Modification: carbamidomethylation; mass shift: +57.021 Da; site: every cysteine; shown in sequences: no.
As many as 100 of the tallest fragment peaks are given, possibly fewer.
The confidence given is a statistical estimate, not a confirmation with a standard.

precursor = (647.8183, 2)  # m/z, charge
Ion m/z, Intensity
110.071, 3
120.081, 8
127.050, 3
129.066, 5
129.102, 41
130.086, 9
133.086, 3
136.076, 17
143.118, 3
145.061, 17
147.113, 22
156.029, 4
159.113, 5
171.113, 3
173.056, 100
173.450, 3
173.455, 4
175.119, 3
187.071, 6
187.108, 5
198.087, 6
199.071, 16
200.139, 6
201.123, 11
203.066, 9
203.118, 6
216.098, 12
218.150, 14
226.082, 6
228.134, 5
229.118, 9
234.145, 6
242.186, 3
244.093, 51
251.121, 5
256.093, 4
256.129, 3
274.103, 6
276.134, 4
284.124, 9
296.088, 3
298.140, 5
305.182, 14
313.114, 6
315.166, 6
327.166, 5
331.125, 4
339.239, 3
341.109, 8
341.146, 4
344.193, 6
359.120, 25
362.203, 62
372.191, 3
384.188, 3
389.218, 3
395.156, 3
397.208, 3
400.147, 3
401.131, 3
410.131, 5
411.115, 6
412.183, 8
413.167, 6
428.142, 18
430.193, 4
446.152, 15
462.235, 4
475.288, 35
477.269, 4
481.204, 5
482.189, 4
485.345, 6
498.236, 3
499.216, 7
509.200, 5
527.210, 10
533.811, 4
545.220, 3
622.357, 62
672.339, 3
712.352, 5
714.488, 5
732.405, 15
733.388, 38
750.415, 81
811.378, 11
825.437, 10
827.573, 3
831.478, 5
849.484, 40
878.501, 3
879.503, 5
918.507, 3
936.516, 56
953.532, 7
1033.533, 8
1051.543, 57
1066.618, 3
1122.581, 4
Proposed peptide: DGADSVQFLGSAK (confidence 99%)
PTMs: none
Monoisotopic mass: 1293.6201 Da
Precursor mass error: +1.5 ppm
Bond coverage: 11 of 12
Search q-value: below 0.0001
Taxon: Sulfurospirillum multivorans
Measured neutral mass: 1293.622 Da
Order taken from the database: D1-G2
Fragment annotation: 120.081 [imm F]; 129.066 [internal-GA]; 129.102 [y1-H2O+]; 130.086 [y1-NH3+]; 143.118 [internal-LG-CO]; 145.061 [a2+]; 147.113 [y1+]; 159.113 [internal-SV-CO]; 171.113 [internal-LG]; 173.056 [b2+]; 187.071 [internal-AD]; 187.108 [internal-SV]; 200.139 [y2-H2O+]; 201.123 [y2-NH3+]; 203.066 [internal-DS]; 216.098 [a3+]; 218.150 [y2+]; 226.082 [b3-H2O+]; 228.134 [internal-VQ]; 244.093 [b3+]; 256.093 [internal-ADS-H2O]; 274.103 [internal-ADS]; 276.134 [internal-QF]; 305.182 [y3+]; 315.166 [internal-SVQ]; 331.125 [a4+]; 341.109 [b4-H2O+]; 344.193 [y4-H2O+]; 359.120 [b4+]; 362.203 [y4+]; 389.218 [internal-QFL]; 428.142 [b5-H2O+]; 430.193 [internal-DSVQ]; 446.152 [b5+]; 462.235 [internal-SVQF]; 475.288 [y5+]; 527.210 [b6-H2O+]; 545.220 [b6+]; 622.357 [y6+]; 732.405 [y7-H2O+]; 733.388 [y7-NH3+]; 750.415 [y7+]; 831.478 [y8-H2O+]; 849.484 [y8+]; 918.507 [y9-H2O+]; 936.516 [y9+]; 1033.533 [y10-H2O+]; 1051.543 [y10+]; 1122.581 [y11+]
Probable co-eluting peptide: DIIKIESVYSK (2+, m/z 647.87): 229.118 [b2+]; 234.145 [y2+]; 397.208 [y3+]; 712.352 [y6+]; 825.437 [y7+]; 953.532 [y8+]; 1066.618 [y9+]

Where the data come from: Species in the dataset: Sulfurospirillum multivorans and Sulfurospirillum cavolei NBRC 109482. Proteomics of Sulfurospirillum multivorans and Sulfurospirillum cavolei to study fermentative hydrogen production. Cells were grown on pyruvate alone (fermentation) or pyruvate with fumarate as electron acceptor (respiration), and their proteomes were compared to identify the hydrogenase and enzymes involved in fermentation. Recorded for this sample: material: cells; extract: crude extract, short SDS gel cleanup. The peptides come from proteins digested with trypsin. Acquired on Orbitrap Fusion with HCD.